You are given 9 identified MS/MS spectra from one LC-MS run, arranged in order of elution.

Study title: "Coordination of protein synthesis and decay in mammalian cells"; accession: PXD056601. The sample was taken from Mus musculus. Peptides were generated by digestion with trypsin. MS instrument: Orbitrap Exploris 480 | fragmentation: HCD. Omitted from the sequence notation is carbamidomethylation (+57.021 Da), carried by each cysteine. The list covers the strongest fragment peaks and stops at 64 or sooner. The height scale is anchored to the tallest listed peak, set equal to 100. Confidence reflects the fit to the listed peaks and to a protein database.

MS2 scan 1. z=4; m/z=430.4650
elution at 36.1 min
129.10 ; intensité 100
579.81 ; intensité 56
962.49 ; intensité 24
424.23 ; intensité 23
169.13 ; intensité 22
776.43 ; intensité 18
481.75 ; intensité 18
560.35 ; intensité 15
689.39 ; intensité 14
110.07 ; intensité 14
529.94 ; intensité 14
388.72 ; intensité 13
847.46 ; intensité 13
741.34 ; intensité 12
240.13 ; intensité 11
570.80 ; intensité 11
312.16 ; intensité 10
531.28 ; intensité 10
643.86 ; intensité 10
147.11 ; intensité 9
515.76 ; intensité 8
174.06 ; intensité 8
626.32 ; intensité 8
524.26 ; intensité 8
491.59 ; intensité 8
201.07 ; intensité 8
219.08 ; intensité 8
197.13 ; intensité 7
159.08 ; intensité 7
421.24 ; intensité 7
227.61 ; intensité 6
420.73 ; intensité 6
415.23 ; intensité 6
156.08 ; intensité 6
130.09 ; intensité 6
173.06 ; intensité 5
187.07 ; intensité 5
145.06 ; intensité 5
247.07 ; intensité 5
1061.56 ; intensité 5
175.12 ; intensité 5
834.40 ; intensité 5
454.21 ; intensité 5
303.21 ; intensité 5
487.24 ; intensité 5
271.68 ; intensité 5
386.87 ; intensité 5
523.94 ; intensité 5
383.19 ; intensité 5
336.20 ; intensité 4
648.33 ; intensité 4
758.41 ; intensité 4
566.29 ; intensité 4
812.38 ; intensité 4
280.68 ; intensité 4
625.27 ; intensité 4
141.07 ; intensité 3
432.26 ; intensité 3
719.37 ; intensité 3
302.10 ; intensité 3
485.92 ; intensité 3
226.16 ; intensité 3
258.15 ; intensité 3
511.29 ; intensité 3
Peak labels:
147.11  y(1) +K
303.21  y(2) +R
560.35  y(4) +EK
280.68  y(4)^2+
689.39  y(5) +E
776.43  y(6) +S
388.72  y(6)^2+
847.46  y(7) +A
424.23  y(7)^2+
962.49  y(8) +D
481.75  y(8)^2+
1061.56  y(9) +V
531.28  y(9)^2+
579.81  y(10)^2+ +P
386.87  y(10)^3+
643.86  y(11)^2+ +K
491.59  y(13)^3+ +GE
529.94  y(14)^3+ +D
247.07  b(2) +MD
129.10  y(1)-H2O
130.09  y(1)-NH3
271.68  y(4)-H2O^2+
336.20  y(5)-H2O^2+
758.41  y(6)-H2O
415.23  y(7)-H2O^2+
570.80  y(10)-H2O^2+
219.08  a(2)
141.07  AS-H2O internal
145.06  DG-CO internal
159.08  AS internal
169.13  PV-CO internal
173.06  DG internal
187.07  GE internal
197.13  PV internal
226.16  KP internal
240.13  EK-H2O internal
258.15  EK internal
302.10  DGE internal
312.16  PVD internal
383.19  PVDA internal
Putative peptide: MDGEKPVDASEEKRK 98%
Mods: none | Elemental formula: C70H119N21O27S | Calculated monoisotopic mass: 1717.8305 Da | Cleavages seen: 12 of 14 | Observed mass: 1717.831 Da | Stretches of unproven order: G3-E4, E12-K13

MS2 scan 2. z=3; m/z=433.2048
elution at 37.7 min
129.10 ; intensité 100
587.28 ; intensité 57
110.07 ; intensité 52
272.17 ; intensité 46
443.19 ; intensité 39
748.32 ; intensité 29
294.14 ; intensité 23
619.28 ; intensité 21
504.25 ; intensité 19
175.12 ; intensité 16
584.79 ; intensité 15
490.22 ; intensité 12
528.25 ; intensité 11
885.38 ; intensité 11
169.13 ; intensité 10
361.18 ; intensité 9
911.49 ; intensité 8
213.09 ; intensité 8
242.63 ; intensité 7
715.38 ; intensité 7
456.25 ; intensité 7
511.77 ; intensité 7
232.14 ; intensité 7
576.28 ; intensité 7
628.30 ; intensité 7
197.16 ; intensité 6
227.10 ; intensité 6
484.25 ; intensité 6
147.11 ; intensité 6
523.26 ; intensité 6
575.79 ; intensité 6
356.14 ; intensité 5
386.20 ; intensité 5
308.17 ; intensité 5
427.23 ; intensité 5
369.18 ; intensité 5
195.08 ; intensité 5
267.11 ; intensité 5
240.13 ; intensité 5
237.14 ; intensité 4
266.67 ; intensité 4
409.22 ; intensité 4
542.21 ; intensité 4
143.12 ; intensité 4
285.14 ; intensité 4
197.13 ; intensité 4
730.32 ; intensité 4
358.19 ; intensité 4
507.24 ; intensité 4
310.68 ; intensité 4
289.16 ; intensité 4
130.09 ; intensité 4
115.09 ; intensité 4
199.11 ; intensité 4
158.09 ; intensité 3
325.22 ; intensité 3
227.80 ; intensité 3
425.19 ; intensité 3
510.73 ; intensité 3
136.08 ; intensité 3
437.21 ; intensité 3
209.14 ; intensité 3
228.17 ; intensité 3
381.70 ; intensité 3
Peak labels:
175.12  y(1) +R
272.17  y(2) +P
484.25  y(4) +PD
242.63  y(4)^2+
628.30  b(6)
158.09  y(1)-NH3
Putative peptide: SGKPEEADPDPR 90%
Mods: none | Elemental formula: C53H84N16O22 | Calculated monoisotopic mass: 1296.5946 Da | Cleavages seen: 4 of 11 | Observed mass: 1296.593 Da | Stretches of unproven order: S1-E6, A7-D8, P9-D10

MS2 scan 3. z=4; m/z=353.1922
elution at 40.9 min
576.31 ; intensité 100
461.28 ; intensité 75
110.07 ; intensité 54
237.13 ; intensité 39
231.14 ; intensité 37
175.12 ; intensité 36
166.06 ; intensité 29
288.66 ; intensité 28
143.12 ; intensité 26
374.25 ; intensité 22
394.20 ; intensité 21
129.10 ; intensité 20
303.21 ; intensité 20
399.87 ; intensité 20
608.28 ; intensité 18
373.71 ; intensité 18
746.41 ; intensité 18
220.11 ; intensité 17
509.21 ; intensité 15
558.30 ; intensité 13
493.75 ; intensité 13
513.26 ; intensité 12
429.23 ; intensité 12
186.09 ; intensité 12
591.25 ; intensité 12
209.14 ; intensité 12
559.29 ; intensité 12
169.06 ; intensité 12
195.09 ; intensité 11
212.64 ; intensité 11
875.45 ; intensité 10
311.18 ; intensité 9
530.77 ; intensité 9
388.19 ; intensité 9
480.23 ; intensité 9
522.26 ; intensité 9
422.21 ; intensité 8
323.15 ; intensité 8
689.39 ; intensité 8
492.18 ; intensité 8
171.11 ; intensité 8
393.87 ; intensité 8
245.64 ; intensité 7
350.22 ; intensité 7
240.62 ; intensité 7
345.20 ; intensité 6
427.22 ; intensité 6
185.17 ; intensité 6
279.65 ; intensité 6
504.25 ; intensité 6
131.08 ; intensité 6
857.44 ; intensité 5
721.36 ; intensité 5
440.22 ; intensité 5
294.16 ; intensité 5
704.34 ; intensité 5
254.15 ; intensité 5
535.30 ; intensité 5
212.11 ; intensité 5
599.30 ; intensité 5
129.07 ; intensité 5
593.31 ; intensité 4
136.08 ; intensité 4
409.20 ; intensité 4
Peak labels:
175.12  y(1) +R
303.21  y(2) +K
374.25  y(3) +A
461.28  y(4) +S
231.14  y(4)^2+
576.31  y(5) +D
288.66  y(5)^2+
689.39  y(6) +L
345.20  y(6)^2+
746.41  y(7) +G
373.71  y(7)^2+
875.45  y(8) +E
530.77  y(10)^2+ +GQ
599.30  y(11)^2+ +H
399.87  y(11)^3+
350.22  b(3) +LVH
535.30  b(5) +GQ
721.36  b(7) +EG
558.30  y(5)-H2O
279.65  y(5)-H2O^2+
857.44  y(8)-H2O
429.23  y(8)-H2O^2+
493.75  y(9)-NH3^2+
522.26  y(10)-NH3^2+
704.34  b(7)-NH3
185.17  a(2)
143.12  GL-CO internal
171.11  GL internal
186.09  GQ internal
195.09  HG internal
209.14  VH-CO internal
237.13  VH internal
294.16  VHG internal
323.15  HGQ internal
422.21  VHGQ internal
110.07  H immonium
Putative peptide: LVHGQEGLDSAKR 99%
Mods: none | Elemental formula: C59H100N20O20 | Calculated monoisotopic mass: 1408.7423 Da | Cleavages seen: 10 of 12 | Observed mass: 1408.740 Da | Stretches of unproven order: L1-V2, G4-Q5

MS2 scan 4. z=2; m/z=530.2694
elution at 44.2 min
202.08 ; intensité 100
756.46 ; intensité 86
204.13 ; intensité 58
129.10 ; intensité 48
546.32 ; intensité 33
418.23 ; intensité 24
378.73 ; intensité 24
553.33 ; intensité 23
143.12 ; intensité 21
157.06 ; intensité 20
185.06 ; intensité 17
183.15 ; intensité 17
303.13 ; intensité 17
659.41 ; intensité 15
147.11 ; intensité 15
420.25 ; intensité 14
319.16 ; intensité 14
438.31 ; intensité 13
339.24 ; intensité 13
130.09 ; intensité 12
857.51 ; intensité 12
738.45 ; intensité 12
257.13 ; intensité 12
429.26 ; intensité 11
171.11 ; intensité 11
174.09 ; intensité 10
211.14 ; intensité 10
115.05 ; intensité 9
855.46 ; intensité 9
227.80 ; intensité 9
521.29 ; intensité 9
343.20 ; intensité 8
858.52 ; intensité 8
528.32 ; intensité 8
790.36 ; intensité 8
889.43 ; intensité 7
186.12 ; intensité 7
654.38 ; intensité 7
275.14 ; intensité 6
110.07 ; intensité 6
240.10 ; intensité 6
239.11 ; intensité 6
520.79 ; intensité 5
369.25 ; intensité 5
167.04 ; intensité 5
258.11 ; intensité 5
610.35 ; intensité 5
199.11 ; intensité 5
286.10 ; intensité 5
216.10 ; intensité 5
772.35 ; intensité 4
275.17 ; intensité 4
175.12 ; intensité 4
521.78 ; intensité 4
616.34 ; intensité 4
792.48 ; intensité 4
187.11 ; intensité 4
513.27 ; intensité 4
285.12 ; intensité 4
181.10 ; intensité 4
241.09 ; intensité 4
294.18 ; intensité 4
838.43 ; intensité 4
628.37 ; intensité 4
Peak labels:
147.11  y(1) +K
275.17  y(2) +Q
790.36  y(6)
889.43  y(7) +V
171.11  b(2) +GI
129.10  y(1)-H2O
130.09  y(1)-NH3
772.35  y(6)-H2O
143.12  a(2)
Putative peptide: GIVEQEEQK 90%
Mods: none | Elemental formula: C44H74N12O18 | Calculated monoisotopic mass: 1058.5244 Da | Cleavages seen: 4 of 8 | Observed mass: 1058.524 Da | Stretches of unproven order: G1-I2, E4-E7

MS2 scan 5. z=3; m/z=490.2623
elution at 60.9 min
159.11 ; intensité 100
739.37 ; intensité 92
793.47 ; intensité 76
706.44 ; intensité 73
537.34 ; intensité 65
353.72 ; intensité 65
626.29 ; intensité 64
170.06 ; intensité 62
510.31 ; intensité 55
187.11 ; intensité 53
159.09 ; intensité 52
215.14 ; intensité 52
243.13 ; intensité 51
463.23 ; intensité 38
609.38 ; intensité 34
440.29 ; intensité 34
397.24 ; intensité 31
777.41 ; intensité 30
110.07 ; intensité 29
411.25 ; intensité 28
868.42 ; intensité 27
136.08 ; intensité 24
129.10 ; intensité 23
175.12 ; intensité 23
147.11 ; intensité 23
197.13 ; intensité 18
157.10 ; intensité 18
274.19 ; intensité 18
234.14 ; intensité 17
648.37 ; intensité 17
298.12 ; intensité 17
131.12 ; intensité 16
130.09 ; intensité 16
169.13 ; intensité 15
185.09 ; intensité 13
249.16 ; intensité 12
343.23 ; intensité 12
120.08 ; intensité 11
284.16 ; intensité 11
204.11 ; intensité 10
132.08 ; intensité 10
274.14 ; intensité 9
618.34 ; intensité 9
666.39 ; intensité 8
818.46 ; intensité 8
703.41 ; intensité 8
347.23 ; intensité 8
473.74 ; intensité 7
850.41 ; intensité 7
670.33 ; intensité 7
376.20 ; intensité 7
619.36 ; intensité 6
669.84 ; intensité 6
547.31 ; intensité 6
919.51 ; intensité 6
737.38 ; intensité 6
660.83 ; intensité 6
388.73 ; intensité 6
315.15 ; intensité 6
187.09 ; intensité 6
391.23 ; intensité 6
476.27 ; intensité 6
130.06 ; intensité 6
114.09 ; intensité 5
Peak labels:
147.11  y(1) +K
234.14  y(2) +S
347.23  y(3) +L
476.27  y(4) +E
547.31  y(5) +A
618.34  y(6) +A
818.46  y(8) +SL
919.51  y(9) +T
129.10  y(1)-H2O
130.09  y(1)-NH3
669.84  y(13)-NH3^2+
110.07  H immonium
Putative peptide: LQNGHTSLAAELSK 90%
Mods: none | Elemental formula: C62H105N19O22 | Calculated monoisotopic mass: 1467.7682 Da | Cleavages seen: 8 of 13 | Observed mass: 1467.765 Da | Stretches of unproven order: L1-H5, S7-L8

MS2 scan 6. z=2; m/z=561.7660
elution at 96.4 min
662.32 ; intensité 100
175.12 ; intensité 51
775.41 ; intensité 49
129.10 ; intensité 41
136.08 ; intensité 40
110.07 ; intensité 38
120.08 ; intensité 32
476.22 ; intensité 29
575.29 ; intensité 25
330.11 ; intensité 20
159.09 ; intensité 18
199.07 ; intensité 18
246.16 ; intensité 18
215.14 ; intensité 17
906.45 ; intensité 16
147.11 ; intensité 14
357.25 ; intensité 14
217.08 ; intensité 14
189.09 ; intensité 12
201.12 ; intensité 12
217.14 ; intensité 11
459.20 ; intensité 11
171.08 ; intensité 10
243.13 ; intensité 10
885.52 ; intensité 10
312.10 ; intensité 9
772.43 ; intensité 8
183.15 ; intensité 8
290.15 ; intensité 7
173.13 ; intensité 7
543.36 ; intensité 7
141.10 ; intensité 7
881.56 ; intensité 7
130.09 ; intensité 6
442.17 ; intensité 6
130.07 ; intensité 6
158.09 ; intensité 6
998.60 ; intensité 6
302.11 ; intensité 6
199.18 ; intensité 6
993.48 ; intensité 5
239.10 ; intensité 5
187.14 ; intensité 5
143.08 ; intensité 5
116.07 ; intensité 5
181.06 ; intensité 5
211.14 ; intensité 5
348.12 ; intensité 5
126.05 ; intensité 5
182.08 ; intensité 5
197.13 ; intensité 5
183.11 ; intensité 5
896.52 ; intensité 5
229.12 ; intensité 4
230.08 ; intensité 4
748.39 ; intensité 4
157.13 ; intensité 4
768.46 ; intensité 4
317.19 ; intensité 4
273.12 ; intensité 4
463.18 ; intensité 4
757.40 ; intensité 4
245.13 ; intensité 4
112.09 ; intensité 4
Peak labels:
175.12  y(1) +R
290.15  y(2) +D
476.22  y(3) +W
575.29  y(4) +V
662.32  y(5) +S
775.41  y(6) +L
906.45  y(7) +M
993.48  y(8) +S
217.08  b(2) +ES
348.12  b(3) +M
158.09  y(1)-NH3
273.12  y(2)-NH3
459.20  y(3)-NH3
757.40  y(6)-H2O
199.07  b(2)-H2O
330.11  b(3)-H2O
189.09  a(2)
173.13  LS-CO internal
183.11  LS-H2O internal
201.12  LS internal
217.14  ML-CO internal
245.13  ML internal
302.11  WD internal
112.09  R-NH3 immonium
159.09  W immonium
Putative peptide: ESMLSVWDR 99%
Mods: none | Elemental formula: C48H75N13O16S | Calculated monoisotopic mass: 1121.5175 Da | Cleavages seen: 8 of 8 | Observed mass: 1121.517 Da | Stretches of unproven order: none

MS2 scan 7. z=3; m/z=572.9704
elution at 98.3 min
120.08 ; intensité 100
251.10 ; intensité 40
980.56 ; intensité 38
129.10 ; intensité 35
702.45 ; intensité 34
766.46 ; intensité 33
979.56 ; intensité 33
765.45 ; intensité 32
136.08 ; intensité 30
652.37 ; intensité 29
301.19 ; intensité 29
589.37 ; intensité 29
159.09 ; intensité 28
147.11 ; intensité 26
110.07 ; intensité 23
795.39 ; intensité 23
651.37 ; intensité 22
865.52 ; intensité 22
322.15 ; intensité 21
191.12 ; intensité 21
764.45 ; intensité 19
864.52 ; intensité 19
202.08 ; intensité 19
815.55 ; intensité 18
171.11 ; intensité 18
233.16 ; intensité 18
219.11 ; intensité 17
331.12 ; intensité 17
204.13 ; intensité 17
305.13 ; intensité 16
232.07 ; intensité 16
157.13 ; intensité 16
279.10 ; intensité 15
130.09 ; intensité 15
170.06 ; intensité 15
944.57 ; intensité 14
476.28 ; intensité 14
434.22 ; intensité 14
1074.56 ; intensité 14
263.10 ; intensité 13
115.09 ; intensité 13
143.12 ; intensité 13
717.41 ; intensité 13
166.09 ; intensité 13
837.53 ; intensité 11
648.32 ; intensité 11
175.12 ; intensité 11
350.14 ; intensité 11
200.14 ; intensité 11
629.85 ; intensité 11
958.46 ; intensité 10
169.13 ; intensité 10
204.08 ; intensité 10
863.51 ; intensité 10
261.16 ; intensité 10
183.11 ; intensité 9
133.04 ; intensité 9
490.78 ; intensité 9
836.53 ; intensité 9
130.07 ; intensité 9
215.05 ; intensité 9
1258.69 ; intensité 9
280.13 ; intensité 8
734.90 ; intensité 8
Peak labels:
147.11  y(1) +K
717.41  y(6)
1074.56  y(9) +DEI
1258.69  y(11) +AL
629.85  y(11)^2+
232.07  b(2) +AC
129.10  y(1)-H2O
130.09  y(1)-NH3
734.90  y(13)-NH3^2+
204.08  a(2)
133.04  C(cam) immonium
Putative peptide: ACQVALDEIKAELEK 90%
Mods: only the fixed ones | Elemental formula: C73H125N19O26S | Calculated monoisotopic mass: 1715.8764 Da | Cleavages seen: 5 of 14 | Observed mass: 1715.889 Da | Stretches of unproven order: A1-C2, Q3-V4, A5-L6, D7-I9, K10-E14
Looks chimeric with: SNELLLLTSR [z=2] - y(1) 175.12, b(2) 202.08, b(3) 331.12, y(4) 476.28, y(6) 702.45, y(8) 944.57

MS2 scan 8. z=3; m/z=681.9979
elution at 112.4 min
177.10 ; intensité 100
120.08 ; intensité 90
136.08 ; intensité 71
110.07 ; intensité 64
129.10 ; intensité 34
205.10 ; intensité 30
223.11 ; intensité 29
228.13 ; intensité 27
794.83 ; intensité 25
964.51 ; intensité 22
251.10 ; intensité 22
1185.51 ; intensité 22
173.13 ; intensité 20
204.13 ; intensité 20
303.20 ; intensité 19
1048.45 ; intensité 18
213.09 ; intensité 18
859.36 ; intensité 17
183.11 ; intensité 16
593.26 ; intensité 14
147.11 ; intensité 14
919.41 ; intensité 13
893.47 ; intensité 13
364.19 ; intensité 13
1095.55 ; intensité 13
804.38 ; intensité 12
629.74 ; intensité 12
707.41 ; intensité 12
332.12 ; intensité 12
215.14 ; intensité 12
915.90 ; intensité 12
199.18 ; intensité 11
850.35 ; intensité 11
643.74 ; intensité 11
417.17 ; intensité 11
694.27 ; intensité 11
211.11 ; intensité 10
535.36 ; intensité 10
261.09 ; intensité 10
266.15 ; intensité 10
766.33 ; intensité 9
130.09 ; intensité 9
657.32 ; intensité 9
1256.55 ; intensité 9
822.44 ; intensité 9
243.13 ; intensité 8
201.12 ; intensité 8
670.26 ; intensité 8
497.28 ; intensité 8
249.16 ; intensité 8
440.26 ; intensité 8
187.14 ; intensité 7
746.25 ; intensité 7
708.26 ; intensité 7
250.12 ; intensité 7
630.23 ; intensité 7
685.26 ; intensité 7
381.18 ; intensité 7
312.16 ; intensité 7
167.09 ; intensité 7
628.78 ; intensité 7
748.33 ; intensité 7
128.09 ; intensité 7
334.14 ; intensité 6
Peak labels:
147.11  y(1) +K
535.36  y(4) +FKI
707.41  y(6) +GD
822.44  y(7) +D
893.47  y(8) +A
964.51  y(9) +A
1095.55  y(10) +M
228.13  b(2) +LN
129.10  y(1)-H2O
130.09  y(1)-NH3
211.11  b(2)-NH3
120.08  F immonium
136.08  Y immonium
Putative peptide: LNMEAINYMAADGDFKIK 90%
Mods: none | Elemental formula: C90H142N22O28S2 | Calculated monoisotopic mass: 2042.9805 Da | Cleavages seen: 8 of 17 | Observed mass: 2042.972 Da | Stretches of unproven order: L1-N2, M3-Y8, G13-D14, F15-I17
Looks chimeric with: GFETVSYLLEGGSMAHEDFCGHVGK [z=4] - y(2) 204.13, b(2) 205.10, y(3) 303.20, b(3) 334.14, y(4) 440.26, y(5) 497.28, y(6) 657.32, y(7) 804.38, y(8) 919.41, y(9) 1048.45, y(10) 1185.51, y(11) 1256.55

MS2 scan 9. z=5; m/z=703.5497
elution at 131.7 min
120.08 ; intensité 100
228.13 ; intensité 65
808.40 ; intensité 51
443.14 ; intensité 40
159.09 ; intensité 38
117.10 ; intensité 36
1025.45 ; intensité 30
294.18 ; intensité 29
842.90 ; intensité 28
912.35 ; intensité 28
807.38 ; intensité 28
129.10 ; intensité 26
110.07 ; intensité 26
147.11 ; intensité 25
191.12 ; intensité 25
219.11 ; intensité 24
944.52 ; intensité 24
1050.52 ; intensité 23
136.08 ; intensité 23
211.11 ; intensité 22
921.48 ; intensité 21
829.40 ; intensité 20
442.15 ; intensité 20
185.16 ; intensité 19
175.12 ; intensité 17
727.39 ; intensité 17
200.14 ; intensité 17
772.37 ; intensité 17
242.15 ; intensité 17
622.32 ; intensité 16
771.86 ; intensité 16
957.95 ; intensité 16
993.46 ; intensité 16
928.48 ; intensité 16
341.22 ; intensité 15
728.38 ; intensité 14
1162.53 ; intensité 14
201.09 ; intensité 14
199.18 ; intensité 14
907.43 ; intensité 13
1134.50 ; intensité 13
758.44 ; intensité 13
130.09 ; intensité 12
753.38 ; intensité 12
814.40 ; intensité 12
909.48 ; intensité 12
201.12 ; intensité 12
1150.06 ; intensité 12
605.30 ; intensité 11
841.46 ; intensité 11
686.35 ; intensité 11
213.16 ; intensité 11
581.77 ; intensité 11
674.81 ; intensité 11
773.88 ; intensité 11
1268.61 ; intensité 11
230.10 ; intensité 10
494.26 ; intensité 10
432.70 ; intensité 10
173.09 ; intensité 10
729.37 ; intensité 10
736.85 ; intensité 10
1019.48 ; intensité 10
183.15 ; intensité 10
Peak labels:
147.11  y(1) +K
294.18  y(2) +F
753.38  y(6)
1019.48  y(8) +HE
1134.50  y(9) +D
771.86  y(13)^2+
807.38  y(14)^2+ +A
842.90  y(15)^2+ +A
907.43  y(16)^2+ +E
957.95  y(17)^2+ +T
993.46  y(18)^2+ +A
1150.06  y(21)^2+ +ISL
228.13  b(2) +VQ
129.10  y(1)-H2O
130.09  y(1)-NH3
211.11  b(2)-NH3
200.14  a(2)
110.07  H immonium
120.08  F immonium
772.37  y(13)^2+ isotope
Putative peptide: VQFAEAFATHIISLATEAAASHLDHETTQEFK 90%
Mods: none | Elemental formula: C157H237N41O51 | Calculated monoisotopic mass: 3512.7212 Da | Cleavages seen: 13 of 31 | Observed mass: 3512.712 Da | Stretches of unproven order: V1-Q2, F3-I11, I12-L14, A20-L23, H25-E26, T27-E30